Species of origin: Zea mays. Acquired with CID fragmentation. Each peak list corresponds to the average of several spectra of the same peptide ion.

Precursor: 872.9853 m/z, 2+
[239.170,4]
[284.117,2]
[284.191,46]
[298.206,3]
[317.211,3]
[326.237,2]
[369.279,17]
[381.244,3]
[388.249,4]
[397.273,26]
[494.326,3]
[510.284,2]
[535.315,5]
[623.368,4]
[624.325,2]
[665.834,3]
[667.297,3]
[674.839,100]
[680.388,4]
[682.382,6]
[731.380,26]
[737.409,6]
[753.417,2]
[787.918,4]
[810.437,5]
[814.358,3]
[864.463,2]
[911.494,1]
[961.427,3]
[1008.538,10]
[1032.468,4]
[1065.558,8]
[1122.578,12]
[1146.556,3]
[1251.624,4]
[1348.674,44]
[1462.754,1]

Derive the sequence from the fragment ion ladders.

The precursor's neutral mass is 1743.956 Da, given m/z 872.9853 and charge 2+.

In the y series, reading runs from the C-terminus and begins at water plus a proton (19.018):
y ion 317.211: +298.193 = unidentified residues
y ion 388.249: +71.038 = A
y ion 535.315: +147.066 = F
y ion 682.382: +147.067 = F
y ion 753.417: +71.035 = A
y ion 810.437: +57.020 = G
y ion 911.494: +101.057 = T
y ion 1008.538: +97.044 = P
y ion 1065.558: +57.020 = G
y ion 1122.578: +57.020 = G
y ion 1251.624: +129.046 = E
y ion 1348.674: +97.050 = P
Going from the last y ion to the whole peptide (MH+): 396.29 = unidentified residues

The b ions, taken from the N-terminus, build up from a proton (1.007):
b ion 284.191: +283.184 = unidentified residues
b ion 397.273: +113.082 = L/I
b ion 494.326: +97.053 = P
b ion 623.368: +129.042 = E
b ion 680.388: +57.020 = G
b ion 737.409: +57.021 = G

What the steps support is [gap 283.184]LPEGGPTGAFFA[gap 298.193]; they leave the rest open. L is written for L/I.

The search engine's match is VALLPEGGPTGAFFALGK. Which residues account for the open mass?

283.184 Da is VAL, whose residues add up to 283.190.
298.193 Da is LGK, whose residues add up to 298.200.
Total: 1743.956 Da calculated, 1743.956 Da from the precursor.

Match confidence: 0.99
Fragment assignments:
* 674.839 = y(14)²⁺
* 284.191 = b(3)
* 1348.674 = y(14)
* 397.273 = b(4)
* 731.380 = y(15)²⁺
* 369.279 = a(4)
* 1122.578 = y(12)
* 1008.538 = y(10)
* 1065.558 = y(11)
* 737.409 = b(8)
* 682.382 = y(6)
* 810.437 = y(8)
* 535.315 = y(5)
* 787.918 = y(16)²⁺
* 388.249 = y(4)
* 680.388 = b(7)
* 1251.624 = y(13)
* 623.368 = b(6)
* 298.206 = int(ALL)
* 317.211 = y(3)
* 665.834 = y(14)-H2O²⁺
* 494.326 = b(5)
* 284.117 = int(PEG)
* 864.463 = precursor-NH3²⁺
* 753.417 = y(7)
* 911.494 = y(9)